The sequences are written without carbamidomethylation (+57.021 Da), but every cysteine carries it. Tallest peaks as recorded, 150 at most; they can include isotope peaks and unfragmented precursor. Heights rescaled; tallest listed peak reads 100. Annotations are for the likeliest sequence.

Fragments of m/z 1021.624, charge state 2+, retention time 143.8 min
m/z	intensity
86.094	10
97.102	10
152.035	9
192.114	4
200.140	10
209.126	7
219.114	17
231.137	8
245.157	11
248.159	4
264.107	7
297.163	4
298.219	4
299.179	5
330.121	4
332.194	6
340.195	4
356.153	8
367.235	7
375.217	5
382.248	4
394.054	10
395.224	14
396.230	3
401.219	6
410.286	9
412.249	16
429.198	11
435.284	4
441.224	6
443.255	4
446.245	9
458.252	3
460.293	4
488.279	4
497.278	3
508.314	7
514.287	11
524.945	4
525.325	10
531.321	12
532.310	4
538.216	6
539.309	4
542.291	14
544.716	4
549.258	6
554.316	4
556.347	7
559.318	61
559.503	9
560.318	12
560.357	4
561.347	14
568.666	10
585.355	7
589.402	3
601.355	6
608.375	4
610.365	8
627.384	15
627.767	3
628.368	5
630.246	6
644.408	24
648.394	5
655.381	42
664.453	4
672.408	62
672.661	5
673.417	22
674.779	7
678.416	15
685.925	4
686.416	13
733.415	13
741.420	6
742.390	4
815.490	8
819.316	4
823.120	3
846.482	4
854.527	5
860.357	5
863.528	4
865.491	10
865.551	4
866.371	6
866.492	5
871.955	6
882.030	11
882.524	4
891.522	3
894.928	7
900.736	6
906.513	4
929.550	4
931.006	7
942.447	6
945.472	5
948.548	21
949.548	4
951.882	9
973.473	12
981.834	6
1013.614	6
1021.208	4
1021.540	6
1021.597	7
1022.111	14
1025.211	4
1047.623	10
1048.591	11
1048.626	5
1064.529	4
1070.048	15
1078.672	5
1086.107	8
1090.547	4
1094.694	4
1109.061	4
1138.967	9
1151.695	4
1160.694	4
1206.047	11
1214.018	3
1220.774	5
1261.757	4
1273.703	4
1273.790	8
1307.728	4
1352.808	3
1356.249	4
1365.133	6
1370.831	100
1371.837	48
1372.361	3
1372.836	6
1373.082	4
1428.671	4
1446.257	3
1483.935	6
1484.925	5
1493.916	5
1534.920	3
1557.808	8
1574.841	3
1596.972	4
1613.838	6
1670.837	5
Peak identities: [(248.16, "y2"), (395.22, "y3"), (508.31, "y4"), (678.42, "y6"), (891.52, "y8"), (948.55, "y9"), (1047.62, "y10"), (1160.69, "y11"), (1273.79, "y12"), (1370.83, "y13"), (685.93, "y13++"), (1483.94, "y14"), (219.11, "b2"), (332.19, "b3"), (446.25, "b4"), (559.32, "b5"), (672.41, "b6"), (1094.69, "b10"), (1151.70, "b11"), (1534.92, "b15"), (231.14, "y2-NH3"), (1352.81, "y13-H2O"), (542.29, "b5-NH3"), (655.38, "b6-NH3"), (644.41, "a6"), (86.09, "imm. L/I"), (396.23, "y3 iso1"), (560.32, "b5 iso1"), (673.42, "b6 iso1"), (949.55, "y9 iso1"), (1048.63, "y10 iso1"), (1371.84, "y13 iso1"), (1372.84, "y13 iso2")]
Candidate peptides:
#1 AFLNLIPLLVGNVGLIFTK	secure
Elemental formula: C100H164N22O23 | Calculated mass: 2041.2340 Da | Matched intensity: 43% | Bond coverage: 14 of 18 | From protein: 60S acidic ribosomal protein P0 (L484_026391, W9R644) | Measured neutral mass: 2041.233 Da

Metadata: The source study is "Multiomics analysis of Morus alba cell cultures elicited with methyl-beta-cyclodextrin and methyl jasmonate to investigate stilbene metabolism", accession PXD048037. Derived from Morus alba. Sample conditions: material: suspension culture cells; extract: total protein, phenol extraction, tryptic digest. Digestion enzyme: trypsin. Instrument used: 6550 iFunnel Q-TOF LC/MS. Fragmentation used: CID.